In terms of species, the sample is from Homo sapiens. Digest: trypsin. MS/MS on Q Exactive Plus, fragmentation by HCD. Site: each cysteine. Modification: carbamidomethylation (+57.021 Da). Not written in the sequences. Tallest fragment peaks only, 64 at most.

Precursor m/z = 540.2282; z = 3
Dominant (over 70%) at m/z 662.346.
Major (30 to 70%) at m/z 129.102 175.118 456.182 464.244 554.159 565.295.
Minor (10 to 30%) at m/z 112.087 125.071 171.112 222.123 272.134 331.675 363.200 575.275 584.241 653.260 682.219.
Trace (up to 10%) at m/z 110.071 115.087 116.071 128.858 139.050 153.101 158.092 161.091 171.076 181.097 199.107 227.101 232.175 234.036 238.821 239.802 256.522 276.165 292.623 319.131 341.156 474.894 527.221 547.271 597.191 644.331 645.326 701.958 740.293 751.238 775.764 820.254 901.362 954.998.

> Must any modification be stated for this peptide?
Yes, the peptide bears phosphorylation on S3.

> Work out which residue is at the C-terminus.
Residue: arginine (R).

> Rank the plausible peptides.
* RDS[+79.9663]DAGSSTPTTSTR: 0.99

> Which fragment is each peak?
- imm(R-NH3), 112.087
- y1-NH3+, 158.092
- internal TP-CO, 171.112
- y1+, 175.118
- internal TP-H2O, 181.097
- internal TP, 199.107
- b2+, 272.134
- y2+, 276.165
- b6-H3PO4++, 292.623
- y6++, 331.675
- b3-H3PO4+, 341.156
- y3+, 363.200
- b4-H3PO4+, 456.182
- y4+, 464.244
- b5-H3PO4+, 527.221
- b4+, 554.159
- y5+, 565.295
- b6-H3PO4+, 584.241
- y6-H2O+, 644.331
- y6-NH3+, 645.326
- y6+, 662.346
- b6+, 682.219
- b7-H2O+, 751.238

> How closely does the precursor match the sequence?
The deviation from the calculated m/z of 540.2283 is -0.2 ppm.

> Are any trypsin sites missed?
No cut occurred after R1, so the count is 1.

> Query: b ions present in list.
b2, b4 and b6.